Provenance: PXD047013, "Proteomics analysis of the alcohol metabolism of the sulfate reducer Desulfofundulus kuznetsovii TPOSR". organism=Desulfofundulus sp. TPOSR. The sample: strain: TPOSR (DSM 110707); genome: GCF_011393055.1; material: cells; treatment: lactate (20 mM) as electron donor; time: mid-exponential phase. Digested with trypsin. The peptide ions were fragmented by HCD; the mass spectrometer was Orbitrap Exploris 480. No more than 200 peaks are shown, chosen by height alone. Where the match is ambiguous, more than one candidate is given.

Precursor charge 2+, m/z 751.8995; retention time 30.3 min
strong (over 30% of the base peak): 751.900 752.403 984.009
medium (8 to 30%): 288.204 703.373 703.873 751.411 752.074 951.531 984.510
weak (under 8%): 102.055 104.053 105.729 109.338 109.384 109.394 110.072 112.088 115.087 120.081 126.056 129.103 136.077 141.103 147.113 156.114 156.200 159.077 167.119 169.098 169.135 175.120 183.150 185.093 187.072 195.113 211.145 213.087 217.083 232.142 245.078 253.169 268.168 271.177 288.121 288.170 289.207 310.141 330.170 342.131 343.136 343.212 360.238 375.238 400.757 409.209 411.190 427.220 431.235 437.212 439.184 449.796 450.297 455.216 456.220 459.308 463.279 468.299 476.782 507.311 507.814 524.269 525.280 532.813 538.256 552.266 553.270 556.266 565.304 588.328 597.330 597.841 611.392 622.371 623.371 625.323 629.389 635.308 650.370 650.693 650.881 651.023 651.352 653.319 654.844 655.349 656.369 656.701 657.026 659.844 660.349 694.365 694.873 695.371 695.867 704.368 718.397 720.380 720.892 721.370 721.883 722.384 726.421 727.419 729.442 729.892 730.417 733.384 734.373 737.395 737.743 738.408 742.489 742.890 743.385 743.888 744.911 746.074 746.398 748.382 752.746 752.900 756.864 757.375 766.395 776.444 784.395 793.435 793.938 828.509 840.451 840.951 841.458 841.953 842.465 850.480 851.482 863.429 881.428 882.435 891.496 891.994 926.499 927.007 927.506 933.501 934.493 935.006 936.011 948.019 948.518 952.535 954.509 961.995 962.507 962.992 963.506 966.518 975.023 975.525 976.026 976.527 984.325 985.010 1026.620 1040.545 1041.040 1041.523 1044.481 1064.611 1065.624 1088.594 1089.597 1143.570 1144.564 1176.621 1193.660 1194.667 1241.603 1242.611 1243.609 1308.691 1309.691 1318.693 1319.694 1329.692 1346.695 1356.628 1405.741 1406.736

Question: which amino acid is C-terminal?
That is arginine (R).

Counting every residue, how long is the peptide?
It contains 13 residues.

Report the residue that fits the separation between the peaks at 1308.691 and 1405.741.
Gap of 97.050 observed, consistent with residue mass 97.053 for proline (P).

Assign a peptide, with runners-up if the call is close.
1. PPDEITLDYVKGR (secure)

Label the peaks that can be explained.
102.055 Imm-E, 112.088 Imm-R-NH3, 136.077 Imm-Y, 167.119 a2+, 175.120 y1+, 185.093 internal-PD-CO, 195.113 b2+, 213.087 internal-PD, 217.083 internal-DE-CO, 232.142 y2+, 245.078 internal-DE, 310.141 b3+, 330.170 internal-TLD, 342.131 internal-PDE, 343.136 internal-PDE isotope, 343.212 y3-NH3+, 360.238 y3+, 411.190 a4+, 439.184 b4+, 455.216 internal-PDEI, 456.220 internal-PDEI isotope, 459.308 y4+, 532.813 y9++, 552.266 b5+, 553.270 b5+ isotope, 556.266 internal-PDEIT, 588.328 y10-H2O++, 597.330 y10++, 622.371 y5+, 623.371 y5+ isotope, 625.323 a6+, 635.308 b6-H2O+, 653.319 b6+, 654.844 y11++, 655.349 y11++ isotope, 694.365 y12-H2O++, 694.873 y12-H2O++ isotope, 695.371 y12-H2O++ 2nd isotope, 695.867 y12-H2O++ 3rd isotope, 703.373 y12++, 703.873 y12++ isotope, 704.368 y12++ 2nd isotope, 720.380 y6-NH3+, 737.395 y6+, 738.408 a7+, 742.890 p-H2O++, 743.385 p-NH3++, 743.888 p-NH3++ isotope, 748.382 b7-H2O+, 751.900 p++, 752.403 p++ isotope, 752.900 p++ 2nd isotope, 766.395 b7+, 850.480 y7+, 851.482 y7+ isotope, 863.429 b8-H2O+, 881.428 b8+, 882.435 b8+ isotope, 934.493 y8-NH3+, 951.531 y8+, 952.535 y8+ isotope, 1044.481 b9+, 1064.611 y9+, 1065.624 y9+ isotope, 1143.570 b10+, 1144.564 b10+ isotope, 1176.621 y10-NH3+, 1193.660 y10+, 1194.667 y10+ isotope, 1308.691 y11+, 1309.691 y11+ isotope, 1405.741 y12+, 1406.736 y12+ isotope

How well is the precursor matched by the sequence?
The m/z should be 751.8961 in theory, so the error is +4.5 ppm.

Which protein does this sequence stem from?
3-isopropylmalate dehydratase large subunit (leuC, A0A1M6E590, Desulfofundulus thermosubterraneus), residues 229 to 241.

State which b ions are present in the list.
b2, b3, b4, b5, b6, b7, b8, b9 and b10.